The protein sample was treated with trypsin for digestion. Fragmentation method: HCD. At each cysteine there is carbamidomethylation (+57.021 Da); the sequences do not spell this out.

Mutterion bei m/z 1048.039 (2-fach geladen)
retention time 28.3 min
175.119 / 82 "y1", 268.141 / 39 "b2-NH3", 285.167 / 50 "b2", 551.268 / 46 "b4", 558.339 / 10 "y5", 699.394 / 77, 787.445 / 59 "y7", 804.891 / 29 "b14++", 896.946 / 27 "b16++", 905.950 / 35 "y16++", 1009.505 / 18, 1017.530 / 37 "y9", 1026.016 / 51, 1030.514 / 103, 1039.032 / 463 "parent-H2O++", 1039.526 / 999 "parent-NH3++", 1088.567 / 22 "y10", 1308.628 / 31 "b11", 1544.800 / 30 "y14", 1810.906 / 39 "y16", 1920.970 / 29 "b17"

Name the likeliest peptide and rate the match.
{"QRHESQQLATETQALAQR": "confident, 99%"}

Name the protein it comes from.
Tektin-4 (TEKT4, Q8WW24), residues 65 to 82.

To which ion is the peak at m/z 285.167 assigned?
The signal at m/z 285.167 is annotated b2: the first 2 residues (QR), charge 1+.

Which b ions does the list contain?
b2, b4, b11, b14, b16 and b17.

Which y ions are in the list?
y1, y5, y7, y9, y10, y14 and y16.